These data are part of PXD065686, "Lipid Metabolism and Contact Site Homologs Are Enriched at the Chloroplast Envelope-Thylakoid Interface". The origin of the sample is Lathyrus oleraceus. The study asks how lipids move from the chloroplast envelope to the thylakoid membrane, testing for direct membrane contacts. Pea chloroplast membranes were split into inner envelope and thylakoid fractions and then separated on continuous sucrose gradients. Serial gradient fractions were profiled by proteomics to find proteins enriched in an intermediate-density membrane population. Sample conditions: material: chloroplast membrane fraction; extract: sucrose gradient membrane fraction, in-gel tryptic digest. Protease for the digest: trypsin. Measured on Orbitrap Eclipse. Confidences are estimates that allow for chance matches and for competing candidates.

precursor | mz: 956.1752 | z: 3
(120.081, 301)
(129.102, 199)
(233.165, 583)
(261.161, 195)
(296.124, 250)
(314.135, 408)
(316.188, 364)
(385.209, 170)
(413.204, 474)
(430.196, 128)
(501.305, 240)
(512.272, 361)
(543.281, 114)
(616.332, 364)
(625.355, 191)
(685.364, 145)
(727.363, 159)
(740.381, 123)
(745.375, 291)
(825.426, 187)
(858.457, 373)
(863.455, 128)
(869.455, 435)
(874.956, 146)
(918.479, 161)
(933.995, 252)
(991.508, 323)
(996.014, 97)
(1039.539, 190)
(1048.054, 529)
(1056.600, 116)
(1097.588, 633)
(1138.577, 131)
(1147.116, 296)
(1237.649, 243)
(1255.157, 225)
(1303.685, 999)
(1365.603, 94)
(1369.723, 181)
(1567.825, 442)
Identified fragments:
ion	m/z
immonium F	120.08
a2	233.17
b2	261.16
PSE-18 internal	296.12
PSE internal	314.14
y3	316.19
PSEV internal	413.20
EN(deam)GK internal	430.20
y5	501.31
PSEVV internal	512.27
y6	616.33
PSEVVI internal	625.36
y13^2	685.36
y7-18	727.36
y7	745.38
y8	858.46
y25^3	869.46
y26^3	918.48
y18^2	934.00
y19^2	991.51
y20-17^2	1039.54
y20^2	1048.05
y10	1056.60
y21^2	1097.59
y22^2	1147.12
y24^2	1255.16
y25^2	1303.69
y13	1369.72
y15	1567.83
Sequence: IFPSEVVIDNGKPTPSEVVIEN(deam)GKPTV [secure, 99%]
Theoretical neutral mass: 2865.5012 Da
Precursor mass error: +0.9 ppm
Bond coverage: 16 of 26
Source protein: Sulfoquinovosyl transferase sqd2 (KIW84_076735, A0A9D4VZ11)
Location: 514-540
Order taken from the database: S4-E5, N10-K12, P13-T14, P15-E17, G23-K24, P25-V27